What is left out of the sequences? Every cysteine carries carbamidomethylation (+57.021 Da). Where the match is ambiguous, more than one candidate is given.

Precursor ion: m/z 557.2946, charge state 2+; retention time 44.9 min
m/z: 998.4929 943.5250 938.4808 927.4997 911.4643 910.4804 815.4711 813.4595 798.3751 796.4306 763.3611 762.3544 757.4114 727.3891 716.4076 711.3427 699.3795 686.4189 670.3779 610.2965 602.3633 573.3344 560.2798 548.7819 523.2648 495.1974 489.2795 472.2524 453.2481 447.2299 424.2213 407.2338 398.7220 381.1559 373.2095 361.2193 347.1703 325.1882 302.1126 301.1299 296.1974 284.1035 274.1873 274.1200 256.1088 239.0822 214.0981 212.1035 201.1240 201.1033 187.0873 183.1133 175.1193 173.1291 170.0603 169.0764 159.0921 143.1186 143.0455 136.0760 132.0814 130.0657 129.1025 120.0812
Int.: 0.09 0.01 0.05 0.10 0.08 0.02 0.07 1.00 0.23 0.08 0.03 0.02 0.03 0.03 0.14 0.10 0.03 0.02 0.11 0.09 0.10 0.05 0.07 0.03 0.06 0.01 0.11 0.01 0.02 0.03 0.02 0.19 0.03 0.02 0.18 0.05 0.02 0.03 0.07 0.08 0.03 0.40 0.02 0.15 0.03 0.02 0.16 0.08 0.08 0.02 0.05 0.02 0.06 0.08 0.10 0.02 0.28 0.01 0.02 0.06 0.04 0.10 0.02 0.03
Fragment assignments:
ion	m/z
y_1	175.1193
y_2	274.1873
y_3	361.2193
y_4	489.2795
y_5	602.3633
y_6	716.4076
y_7	813.4595
y_7++	407.2338
y_8	927.4997
b_2	301.1299
y_4-NH3	472.2524
y_6-NH3	699.3795
y_7-NH3	796.4306
y_7-NH3++	398.7220
y_8-NH3	910.4804
b_2-NH3	284.1035
b_3-NH3	381.1559
b_4-NH3	495.1974
parent-NH3++	548.7819
int(NP)	212.1035
int(PNI)	325.1882
int(PNIQ)	453.2481
immonium W	159.0921
Sequences that fit: {"WNPNIQSVR": "very strong"}
Modifications: none
Calculated monoisotopic mass: 1112.5727 Da
Share of listed intensity explained: 54%
Order not shown by the fragments: none
Probable co-eluting peptide: ISISTSGGSFR (2+), giving b_2 201.1240, y_5 523.2648, y_6 610.2965, y_7 711.3427, y_8 798.3751, y_9 911.4643, y_10 998.4929

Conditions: The proteins had been digested by trypsin. Peptides were fragmented with HCD and the spectra were recorded on Q Exactive.